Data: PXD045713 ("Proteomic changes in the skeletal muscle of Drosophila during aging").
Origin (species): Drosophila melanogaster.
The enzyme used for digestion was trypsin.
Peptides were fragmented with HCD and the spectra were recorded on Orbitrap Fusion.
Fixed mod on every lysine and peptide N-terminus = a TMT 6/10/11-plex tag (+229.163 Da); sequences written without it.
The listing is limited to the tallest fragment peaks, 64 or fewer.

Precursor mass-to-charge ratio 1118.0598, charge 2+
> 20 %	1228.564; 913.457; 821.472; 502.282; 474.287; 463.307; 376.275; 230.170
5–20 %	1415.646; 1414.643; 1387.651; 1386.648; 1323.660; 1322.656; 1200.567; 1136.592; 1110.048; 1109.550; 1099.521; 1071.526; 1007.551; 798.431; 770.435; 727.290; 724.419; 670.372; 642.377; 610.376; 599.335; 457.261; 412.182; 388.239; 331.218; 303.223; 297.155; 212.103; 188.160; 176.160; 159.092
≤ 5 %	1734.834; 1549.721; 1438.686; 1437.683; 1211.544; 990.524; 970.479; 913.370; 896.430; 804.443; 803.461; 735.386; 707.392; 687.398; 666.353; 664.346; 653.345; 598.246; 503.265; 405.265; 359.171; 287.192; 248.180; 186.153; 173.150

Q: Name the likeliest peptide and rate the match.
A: TGNPAQDGEEWPNFSK
Assignment confidence: 0.99

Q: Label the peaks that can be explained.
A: y1 (376.275), y2 (463.307), y3 (610.376), y4 (724.419), y5 (821.472), y6 (1007.551), y7 (1136.592), y9 (1322.656), y10 (1437.683), b1 (331.218), b2 (388.239), b3 (502.282), b4 (599.335), b5 (670.372), b6 (798.431), b7 (913.457), b8 (970.479), b9 (1099.521), b10 (1228.564), b11 (1414.643), y4-NH3 (707.392), y5-H2O (803.461), y5-NH3 (804.443), y6-NH3 (990.524), b5-NH3 (653.345), b7-NH3 (896.430), b10-NH3 (1211.544), a1 (303.223), a3 (474.287), a5 (642.377), a6 (770.435), a9 (1071.526), a10 (1200.567), a11 (1386.648), p-NH3²⁺ (1109.550), internal NP (212.103), internal PAQ (297.155), internal PNF (359.171), internal PAQD (412.182), internal PAQDGE (598.246), imm. W (159.092), whole tag (230.170), p-NH3²⁺ M+1 (1110.048), y9 M+1 (1323.660), a11 M+1 (1387.651), b11 M+1 (1415.646), y10 M+1 (1438.686)